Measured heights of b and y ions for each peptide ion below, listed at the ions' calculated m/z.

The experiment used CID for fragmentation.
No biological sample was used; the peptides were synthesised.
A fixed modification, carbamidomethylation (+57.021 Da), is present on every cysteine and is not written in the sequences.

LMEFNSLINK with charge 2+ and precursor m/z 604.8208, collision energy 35
245.132	23	b2
261.156	19	y2
374.174	27	b3
482.759	3	y8++
487.324	8	y4
521.243	6	b4
548.279	10	y9++
574.356	15	y5
635.286	5	b5
688.399	24	y6
722.318	2	b6
835.402	45	b7
948.486	10	b8
964.510	100	y8
1062.529	3	b9
1095.550	5	y9

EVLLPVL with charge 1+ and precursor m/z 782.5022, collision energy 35
229.118	2	b2
231.170	1	y2
328.223	100	y3
342.202	15	b3
441.307	14	y4
455.286	29	b4
552.339	4	b5
554.391	7	y5
651.408	30	b6

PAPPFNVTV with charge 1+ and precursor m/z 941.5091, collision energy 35
510.271	1	b5
579.314	1	y5
624.314	1	b6
676.366	1	y6
723.382	17	b7
773.419	100	y7
824.430	7	b8

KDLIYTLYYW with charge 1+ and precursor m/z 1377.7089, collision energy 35
470.297	2	b4
633.361	9	b5
734.408	7	b6
847.492	25	b7
908.419	2	y6
1010.556	61	b8
1173.619	100	b9

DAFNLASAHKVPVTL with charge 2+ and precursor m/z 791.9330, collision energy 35
233.150	4	y2
332.218	2	y3
334.140	3	b3
397.250	3	y7++
429.271	50	y4
448.183	5	b4
464.220	3	b9++
476.285	2	y9++
528.339	10	y5
561.267	14	b5
568.345	3	y11++
577.801	9	b11++
625.367	8	y12++
626.328	16	b12++
632.304	15	b6
656.434	19	y6
675.862	46	b13++
698.901	32	y13++
719.336	15	b7
726.386	66	b14++
734.420	23	y14++
864.530	11	y8
927.432	15	b9
951.562	17	y9
1022.599	23	y10
1055.527	18	b10
1135.683	5	y11
1154.595	100	b11
1249.726	3	y12
1350.716	3	b13

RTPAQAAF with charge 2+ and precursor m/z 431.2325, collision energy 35
166.086	41	y1
237.123	9	y2
258.156	3	b2
308.160	5	y3
313.174	16	b6++
348.693	100	b7++
426.246	2	b4
554.305	9	b5
604.309	5	y6
625.342	18	b6
696.379	92	b7

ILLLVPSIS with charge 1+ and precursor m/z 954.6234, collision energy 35
340.259	8	b3
403.219	27	y4
453.344	7	b4
502.287	6	y5
552.412	66	b5
615.371	2	y6
649.465	2	b6
728.455	3	y7
736.497	10	b7
841.539	2	y8
849.581	100	b8

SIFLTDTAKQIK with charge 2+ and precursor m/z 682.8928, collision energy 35
201.123	3	b2
260.197	3	y2
344.721	1	y6++
348.192	16	b3
388.255	5	y3
402.235	2	y7++
452.759	6	y8++
461.276	4	b4
489.269	1	b9++
509.301	15	y9++
516.350	9	y4
553.298	2	b10++
562.324	5	b5
582.835	100	y10++
587.388	9	y5
609.840	4	b11++
639.377	7	y11++
688.435	11	y6
778.398	4	b7
803.462	32	y7
849.435	4	b8
904.510	70	y8
977.530	2	b9
1017.594	22	y9
1105.589	9	b10
1164.662	19	y10
1218.673	12	b11

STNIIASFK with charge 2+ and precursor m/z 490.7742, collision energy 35
189.087	19	b2
294.181	6	y2
303.130	13	b3
381.213	27	y3
396.734	13	y7++
416.214	45	b4
447.258	6	y8++
452.250	35	y4
529.298	16	b5
565.334	100	y5
600.335	14	b6
678.419	28	y6
687.367	3	b7
792.461	90	y7
834.436	2	b8

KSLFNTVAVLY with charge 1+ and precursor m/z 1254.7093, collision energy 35
476.287	2	b4
590.330	4	b5
691.377	3	b6
790.446	20	b7
861.483	20	b8
926.498	1	y8
960.551	78	b9
1073.635	100	b10

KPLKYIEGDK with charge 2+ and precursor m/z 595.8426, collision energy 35
226.155	6	b2
262.140	2	y2
319.161	16	y3
339.239	5	b3
426.727	2	y7++
448.204	6	y4
467.334	8	b4
483.269	5	y8++
522.790	19	b9++
531.795	100	y9++
561.288	10	y5
630.397	3	b5
724.351	31	y6
743.481	6	b6
852.446	34	y7
872.524	21	b7
929.545	8	b8
965.530	26	y8
1044.572	31	b9
1062.583	66	y9

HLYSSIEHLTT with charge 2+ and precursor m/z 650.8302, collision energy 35
221.113	1	y2
251.150	26	b2
414.214	5	b3
471.256	4	y4
484.235	74	b8++
540.777	80	b9++
582.301	34	y10++
588.278	1	b5
591.301	100	b10++
600.299	5	y5
701.362	3	b6
713.383	1	y6
800.415	2	y7
830.404	22	b7
887.447	9	y8
967.463	10	b8
1050.510	34	y9
1080.547	5	b9
1163.594	5	y10